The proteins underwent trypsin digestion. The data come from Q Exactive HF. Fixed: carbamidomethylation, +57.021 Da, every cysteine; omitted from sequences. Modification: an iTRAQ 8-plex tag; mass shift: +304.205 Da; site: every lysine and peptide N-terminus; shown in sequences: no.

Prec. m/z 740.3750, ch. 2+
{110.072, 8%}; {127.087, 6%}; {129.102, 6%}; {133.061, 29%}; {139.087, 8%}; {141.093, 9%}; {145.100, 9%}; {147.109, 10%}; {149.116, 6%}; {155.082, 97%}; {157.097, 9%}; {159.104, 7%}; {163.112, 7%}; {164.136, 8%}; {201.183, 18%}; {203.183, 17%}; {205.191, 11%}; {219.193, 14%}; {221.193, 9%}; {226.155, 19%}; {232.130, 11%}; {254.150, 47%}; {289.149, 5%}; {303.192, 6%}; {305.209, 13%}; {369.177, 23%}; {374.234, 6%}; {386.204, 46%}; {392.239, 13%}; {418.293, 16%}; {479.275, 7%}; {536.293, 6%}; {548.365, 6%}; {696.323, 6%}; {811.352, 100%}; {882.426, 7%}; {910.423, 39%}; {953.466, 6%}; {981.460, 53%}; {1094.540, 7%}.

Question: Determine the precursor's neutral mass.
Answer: Neutral mass: 1478.735 Da; formula: (m/z − 1.00728) × 2.

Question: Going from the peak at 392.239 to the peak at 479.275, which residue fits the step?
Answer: Observed difference: 87.036. Matching residue: serine (S). Residue mass: 87.032.

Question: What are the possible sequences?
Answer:
  SSGCDVALPGVN: 99%

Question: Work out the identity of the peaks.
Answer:
ion	m/z
y1	133.061
y2	232.130
y3	289.149
y4	386.204
b1	392.239
b2	479.275
b3	536.293
b4	696.323
b5	811.352
b6	910.423
b7	981.460
b8	1094.540
y4-NH3	369.177
a6	882.426
a7	953.466
int. PG-CO	127.087
int. GV-CO	129.102
int. PG	155.082
int. GV	157.097
int. PGV	254.150
intact tag	305.209

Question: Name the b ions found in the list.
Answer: b1, b2, b3, b4, b5, b6, b7 and b8.